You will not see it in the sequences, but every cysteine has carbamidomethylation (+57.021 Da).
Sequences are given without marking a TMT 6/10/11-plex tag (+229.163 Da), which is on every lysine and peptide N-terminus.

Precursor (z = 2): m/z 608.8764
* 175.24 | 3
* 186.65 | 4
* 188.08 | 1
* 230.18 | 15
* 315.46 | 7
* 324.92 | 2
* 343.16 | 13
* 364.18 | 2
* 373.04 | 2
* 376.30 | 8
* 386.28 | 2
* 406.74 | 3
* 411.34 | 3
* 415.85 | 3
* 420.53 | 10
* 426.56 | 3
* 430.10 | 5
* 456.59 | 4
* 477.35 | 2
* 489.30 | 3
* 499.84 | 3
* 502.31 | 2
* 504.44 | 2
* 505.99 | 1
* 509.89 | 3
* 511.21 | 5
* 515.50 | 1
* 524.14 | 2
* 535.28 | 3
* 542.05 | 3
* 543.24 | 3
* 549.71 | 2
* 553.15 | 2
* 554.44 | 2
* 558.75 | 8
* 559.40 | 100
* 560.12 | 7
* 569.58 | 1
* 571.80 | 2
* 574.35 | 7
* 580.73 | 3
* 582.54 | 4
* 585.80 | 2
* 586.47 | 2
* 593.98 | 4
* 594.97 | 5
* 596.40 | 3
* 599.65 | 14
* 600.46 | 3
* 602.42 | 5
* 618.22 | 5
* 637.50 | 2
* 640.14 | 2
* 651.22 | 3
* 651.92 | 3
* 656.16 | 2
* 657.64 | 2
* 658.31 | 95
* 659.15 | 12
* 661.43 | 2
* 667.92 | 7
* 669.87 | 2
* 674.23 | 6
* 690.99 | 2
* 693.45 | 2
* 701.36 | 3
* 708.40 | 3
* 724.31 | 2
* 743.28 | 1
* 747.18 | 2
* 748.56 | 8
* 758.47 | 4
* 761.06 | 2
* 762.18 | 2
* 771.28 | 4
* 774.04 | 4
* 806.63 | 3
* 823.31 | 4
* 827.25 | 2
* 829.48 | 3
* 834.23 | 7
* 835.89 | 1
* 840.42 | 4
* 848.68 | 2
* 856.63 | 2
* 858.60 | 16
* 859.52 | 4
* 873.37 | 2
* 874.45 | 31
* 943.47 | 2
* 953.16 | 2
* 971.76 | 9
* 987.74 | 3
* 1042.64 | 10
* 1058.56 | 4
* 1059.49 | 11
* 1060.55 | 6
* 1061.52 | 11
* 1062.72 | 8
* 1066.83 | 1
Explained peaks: {"y1": 175.24, "y5": 559.40, "y8": 874.45, "b1": 343.16, "b2": 430.10, "b3": 543.24, "b4": 658.31, "b6": 858.60, "b7": 971.76, "b8": 1042.64, "b6-H2O": 840.42, "precursor-H2O 2+": 599.65, "b4 13C": 659.15, "b6 13C": 859.52}
Sequence: ISLDLSLAR - confident, 99%
Modified residues: only the fixed ones | Elemental formula: C51[13C]4H98N13[15N]O16 | Theoretical neutral mass: 1215.7390 Da | Error: -0.6 ppm | Explained intensity: 51% | Species: Mus musculus | Order not fixed by the main ion series: L5-S6

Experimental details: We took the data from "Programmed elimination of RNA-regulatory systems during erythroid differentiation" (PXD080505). The study covers Homo sapiens and Mus musculus. Conditions of this sample: material: sorted blood reticulocytes; method: TMT multiplexed, SPS-MS3 with FAIMS; fraction: BPRP fraction 02. Digestion: trypsin. Fragmentation | CID. The fragment scans are low resolution (about ±0.5 m/z).